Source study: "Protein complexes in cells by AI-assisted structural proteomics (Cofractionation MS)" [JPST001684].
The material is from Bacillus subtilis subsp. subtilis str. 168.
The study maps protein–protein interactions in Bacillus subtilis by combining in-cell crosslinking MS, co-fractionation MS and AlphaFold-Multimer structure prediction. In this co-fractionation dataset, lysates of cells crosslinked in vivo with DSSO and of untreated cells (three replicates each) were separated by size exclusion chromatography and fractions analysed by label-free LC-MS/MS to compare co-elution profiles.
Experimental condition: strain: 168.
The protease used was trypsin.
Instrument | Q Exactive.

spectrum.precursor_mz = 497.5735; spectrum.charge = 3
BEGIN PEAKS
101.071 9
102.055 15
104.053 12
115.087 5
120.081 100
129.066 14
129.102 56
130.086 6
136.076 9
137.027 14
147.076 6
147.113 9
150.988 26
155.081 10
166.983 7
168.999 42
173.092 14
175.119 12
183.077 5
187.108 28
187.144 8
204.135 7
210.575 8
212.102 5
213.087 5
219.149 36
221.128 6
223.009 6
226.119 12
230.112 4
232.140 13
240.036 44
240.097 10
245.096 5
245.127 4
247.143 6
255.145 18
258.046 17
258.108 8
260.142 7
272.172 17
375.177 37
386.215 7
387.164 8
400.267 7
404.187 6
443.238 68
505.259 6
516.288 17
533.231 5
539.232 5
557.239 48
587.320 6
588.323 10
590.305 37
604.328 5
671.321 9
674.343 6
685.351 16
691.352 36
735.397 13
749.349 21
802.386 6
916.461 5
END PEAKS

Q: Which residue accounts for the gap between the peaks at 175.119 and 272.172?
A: Gap 97.053: proline (P), residue mass 97.053.

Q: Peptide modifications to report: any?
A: No, none.

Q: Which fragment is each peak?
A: 120.081 [imm(F)], 443.238 [y4], 557.239 [b5-H2O], 590.305 [y5], 691.352 [y6], 255.145 [y2-NH3], 272.172 [y2], 102.055 [a1], 173.092 [a2], 104.053 [imm(M)], 175.119 [y1], 101.071 [imm(Q)], 386.215 [y3], 802.386 [y7-NH3], 916.461 [y8], 183.077 [b2-H2O]

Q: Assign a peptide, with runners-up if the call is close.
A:
1. EAMKDPQTFGNPR (99%)

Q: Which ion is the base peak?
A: m/z 120.081: imm(F), the immonium ion of phenylalanine.

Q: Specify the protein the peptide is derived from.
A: Choline dehydrogenase (gbsB, P71017), residues 368 to 380.